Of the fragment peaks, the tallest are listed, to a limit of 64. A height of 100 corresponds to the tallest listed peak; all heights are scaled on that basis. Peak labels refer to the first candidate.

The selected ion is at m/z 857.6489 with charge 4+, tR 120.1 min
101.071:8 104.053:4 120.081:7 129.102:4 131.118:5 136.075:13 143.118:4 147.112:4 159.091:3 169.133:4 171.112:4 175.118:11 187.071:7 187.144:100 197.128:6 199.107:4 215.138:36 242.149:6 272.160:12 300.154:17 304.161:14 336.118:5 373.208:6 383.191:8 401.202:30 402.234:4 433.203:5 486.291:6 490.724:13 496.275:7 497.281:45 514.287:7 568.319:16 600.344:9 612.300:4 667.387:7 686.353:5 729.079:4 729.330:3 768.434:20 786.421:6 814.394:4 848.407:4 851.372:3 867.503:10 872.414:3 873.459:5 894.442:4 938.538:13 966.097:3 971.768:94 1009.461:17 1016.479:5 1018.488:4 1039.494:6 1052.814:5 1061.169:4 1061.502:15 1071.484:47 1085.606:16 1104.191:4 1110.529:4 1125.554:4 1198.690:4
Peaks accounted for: 101.071 imm. Q, 104.053 imm. M, 120.081 imm. F, 136.075 imm. Y, 143.118 internal LG-CO, 171.112 internal LG, 175.118 y1, 187.071 internal GE, 187.144 a2, 197.128 b2-H2O, 199.107 internal PT, 215.138 b2, 242.149 internal GLA, 272.160 b3, 300.154 internal LGE, 304.161 y2, 373.208 a4, 383.191 b4-H2O, 401.202 b4, 433.203 y3, 486.291 a5, 490.724 y7^2, 496.275 b5-H2O, 514.287 b5, 851.372 y21^3, 971.768 y24^3, 1009.461 y25^3, 1071.484 y27^3
Sequences that fit:
  TLGEIPTYGLAGNREEQEELMDFERDEER isolated at M+1 (fairly high)
Share of listed intensity explained: 65%
Cleavages seen: 9 of 28
From protein: U4/U6.U5 tri-snRNP-associated protein 1 (SART1, O43290)
Protein positions: 562-590
Precursor neutral mass: 3426.566 Da (M+1 peak)

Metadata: Source species: Homo sapiens. Proteins were subjected to digestion with trypsin. Fragmentation = HCD.